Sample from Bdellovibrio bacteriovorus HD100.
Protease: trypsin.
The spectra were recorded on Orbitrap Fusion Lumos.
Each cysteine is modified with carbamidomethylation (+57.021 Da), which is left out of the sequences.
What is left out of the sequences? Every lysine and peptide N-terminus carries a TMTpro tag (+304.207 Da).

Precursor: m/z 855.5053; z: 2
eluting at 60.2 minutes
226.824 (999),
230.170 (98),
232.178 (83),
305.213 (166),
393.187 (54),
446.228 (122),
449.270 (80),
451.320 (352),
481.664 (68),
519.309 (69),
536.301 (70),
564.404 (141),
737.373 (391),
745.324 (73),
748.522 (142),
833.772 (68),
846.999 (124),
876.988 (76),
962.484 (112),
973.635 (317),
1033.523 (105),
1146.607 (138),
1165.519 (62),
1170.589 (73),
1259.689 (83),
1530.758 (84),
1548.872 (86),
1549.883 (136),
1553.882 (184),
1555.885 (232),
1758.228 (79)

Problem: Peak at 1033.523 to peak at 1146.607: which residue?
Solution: Subtraction gives 113.084, which matches the residue mass of leucine or isoleucine (L/I) (113.084).

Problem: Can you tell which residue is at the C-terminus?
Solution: Lysine (K).

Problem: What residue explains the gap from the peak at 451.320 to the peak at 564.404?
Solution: A residue mass of 113.084, that of leucine or isoleucine (L/I), matches the observed gap of 113.084.

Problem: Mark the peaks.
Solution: 737.373 b5, 451.320 y1, 973.635 y7, 305.213 cleaved tag, 748.522 y4, 564.404 y2, 1146.607 b10, 846.999 prec-NH3 2+, 962.484 b8, 1033.523 b9, 1259.689 b11, 449.270 b2, 536.301 b3

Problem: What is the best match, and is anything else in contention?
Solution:
  GSSSNPGAALLK (99%)

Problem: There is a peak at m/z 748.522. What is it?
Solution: The m/z 748.522 peak is y4, meaning the last 4 residues (ALLK), charge 1+.

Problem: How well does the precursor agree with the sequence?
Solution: Taking 855.5057 as the calculated m/z, the error equals -0.5 ppm.

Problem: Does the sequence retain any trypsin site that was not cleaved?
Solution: No site was missed.